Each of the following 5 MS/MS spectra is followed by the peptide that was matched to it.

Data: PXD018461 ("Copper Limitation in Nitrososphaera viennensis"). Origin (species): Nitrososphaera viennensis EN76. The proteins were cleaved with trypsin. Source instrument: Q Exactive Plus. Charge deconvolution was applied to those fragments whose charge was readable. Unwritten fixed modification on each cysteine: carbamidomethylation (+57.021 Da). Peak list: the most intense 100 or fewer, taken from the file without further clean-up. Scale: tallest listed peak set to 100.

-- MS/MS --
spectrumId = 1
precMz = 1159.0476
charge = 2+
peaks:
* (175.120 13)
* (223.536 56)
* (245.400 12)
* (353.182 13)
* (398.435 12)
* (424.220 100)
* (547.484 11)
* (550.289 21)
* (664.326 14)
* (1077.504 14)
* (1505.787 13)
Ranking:
  [Gln->pyro-Glu]-QQIAMQMEQVQQQVNMMLR | 90%
Monoisotopic mass: 2316.0847 Da | Precursor error: -1.7 ppm | From protein: Prefoldin subunit alpha (pfdA, A0A060HV45) | Position in protein: 154-172
Labelled peaks:
mz,ion
175.12,y1
550.29,y4
664.33,y5
353.18,b3
424.22,b4

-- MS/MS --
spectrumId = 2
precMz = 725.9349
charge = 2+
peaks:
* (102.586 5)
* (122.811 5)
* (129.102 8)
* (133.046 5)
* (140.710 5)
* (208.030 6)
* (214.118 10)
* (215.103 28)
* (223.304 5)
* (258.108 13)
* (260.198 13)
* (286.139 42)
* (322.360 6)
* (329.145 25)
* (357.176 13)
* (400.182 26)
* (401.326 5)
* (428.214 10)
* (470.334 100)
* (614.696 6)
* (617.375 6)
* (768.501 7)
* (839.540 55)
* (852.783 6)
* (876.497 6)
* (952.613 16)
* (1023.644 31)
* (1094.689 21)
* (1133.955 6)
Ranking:
  VDAAAAIANALPLLK | 99%
Monoisotopic mass: 1449.8555 Da | Precursor error: -0.2 ppm | From protein: tRNA pseudouridine(55) synthase (NVIE_016120, A0A060HH03) | Position in protein: 2-16
Labelled peaks:
mz,ion
260.20,y2
470.33,y4
768.50,y7
839.54,y8
952.61,y9
1023.64,y10
1094.69,y11
215.10,b2
286.14,b3
357.18,b4
428.21,b5
129.10,y1-H2O
214.12,internal AAA
258.11,internal DAA
329.15,internal DAAA

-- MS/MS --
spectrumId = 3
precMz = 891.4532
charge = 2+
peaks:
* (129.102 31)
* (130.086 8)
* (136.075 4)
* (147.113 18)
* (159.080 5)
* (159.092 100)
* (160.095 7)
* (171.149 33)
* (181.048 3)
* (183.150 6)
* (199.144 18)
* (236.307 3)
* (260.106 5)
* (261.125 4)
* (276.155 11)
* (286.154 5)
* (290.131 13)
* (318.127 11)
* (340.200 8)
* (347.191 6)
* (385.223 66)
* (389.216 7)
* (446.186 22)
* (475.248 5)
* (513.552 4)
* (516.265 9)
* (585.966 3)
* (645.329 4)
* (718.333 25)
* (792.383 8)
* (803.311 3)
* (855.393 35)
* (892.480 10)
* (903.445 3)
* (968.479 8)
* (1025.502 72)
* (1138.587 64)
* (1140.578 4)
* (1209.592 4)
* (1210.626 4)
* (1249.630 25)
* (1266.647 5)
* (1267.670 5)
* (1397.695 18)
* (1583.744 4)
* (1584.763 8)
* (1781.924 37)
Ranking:
  VVWMQLGIHNEQAEK | 99%
Monoisotopic mass: 1780.8930 Da | Precursor error: -0.7 ppm | From protein: Putative CoA-binding domain protein (NVIE_006260, A0A060HHM6) | Position in protein: 100-114
Labelled peaks:
mz,ion
147.11,y1
276.16,y2
347.19,y3
475.25,y4
718.33,y6
855.39,y7
968.48,y8
1025.50,y9
1138.59,y10
1266.65,y11
1397.70,y12
1583.74,y13
792.38,y13++
199.14,b2
385.22,b3
516.27,b4
129.10,y1-H2O
130.09,y1-NH3
1249.63,y11-NH3
645.33,b11-H2O++
171.15,a2
260.11,internal MQ
286.15,internal VW
290.13,internal WM-CO
318.13,internal WM
446.19,internal WMQ
159.09,immonium W
160.10,immonium W isotope

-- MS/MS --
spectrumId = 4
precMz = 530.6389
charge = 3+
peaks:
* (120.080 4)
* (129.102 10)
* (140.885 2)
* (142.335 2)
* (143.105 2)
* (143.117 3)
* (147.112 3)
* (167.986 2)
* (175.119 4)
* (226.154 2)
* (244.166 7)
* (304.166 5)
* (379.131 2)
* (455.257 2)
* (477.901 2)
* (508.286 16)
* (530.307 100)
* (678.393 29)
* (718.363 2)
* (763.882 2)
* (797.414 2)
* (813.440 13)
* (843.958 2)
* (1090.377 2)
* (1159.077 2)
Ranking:
  KLQTLNDVGLGYLR | 90%
Monoisotopic mass: 1588.8937 Da | Precursor error: +0.7 ppm | From protein: UvrABC system protein A (uvrA, A0A060HFE5) | Position in protein: 811-824
Labelled peaks:
mz,ion
175.12,y1
508.29,y4
678.39,y6
813.44,b7

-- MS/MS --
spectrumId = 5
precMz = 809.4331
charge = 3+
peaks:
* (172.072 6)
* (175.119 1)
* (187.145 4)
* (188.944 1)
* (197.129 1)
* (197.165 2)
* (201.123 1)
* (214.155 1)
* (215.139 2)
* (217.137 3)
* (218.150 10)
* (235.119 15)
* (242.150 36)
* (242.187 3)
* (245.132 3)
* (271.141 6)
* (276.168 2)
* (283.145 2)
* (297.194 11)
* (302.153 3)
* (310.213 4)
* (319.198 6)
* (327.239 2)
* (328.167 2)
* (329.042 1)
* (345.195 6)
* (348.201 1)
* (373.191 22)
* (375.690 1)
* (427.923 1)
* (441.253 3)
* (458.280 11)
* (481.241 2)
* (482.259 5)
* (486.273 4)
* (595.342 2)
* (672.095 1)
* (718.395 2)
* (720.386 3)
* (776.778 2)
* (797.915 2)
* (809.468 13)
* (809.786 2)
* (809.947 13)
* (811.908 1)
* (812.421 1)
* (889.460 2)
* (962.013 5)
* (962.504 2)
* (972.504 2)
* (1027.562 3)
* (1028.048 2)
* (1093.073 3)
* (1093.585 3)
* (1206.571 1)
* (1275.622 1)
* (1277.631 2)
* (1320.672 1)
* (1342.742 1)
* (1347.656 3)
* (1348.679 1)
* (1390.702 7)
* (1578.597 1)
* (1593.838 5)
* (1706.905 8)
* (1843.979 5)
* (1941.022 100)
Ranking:
  AGIMLPHLGENVTRENVLYTAK | 90%
Monoisotopic mass: 2425.2788 Da | Precursor error: -0.5 ppm | From protein: Luciferase-like monooxygenase family protein (NVIE_023720, A0A060HU45) | Position in protein: 3-24
Labelled peaks:
mz,ion
218.15,y2
319.20,y3
482.26,y4
595.34,y5
1593.84,y14
1706.91,y15
1843.98,y16
1941.02,y17
1027.56,y18++
1093.07,y19++
242.15,b3
373.19,b4
486.27,b5
720.39,b7
201.12,y2-NH3
962.01,y17-H2O++
214.16,a3
345.20,a4
458.28,a5
217.14,internal IM-CO
235.12,internal PH
245.13,internal IM
302.15,internal GIM
348.20,internal LPH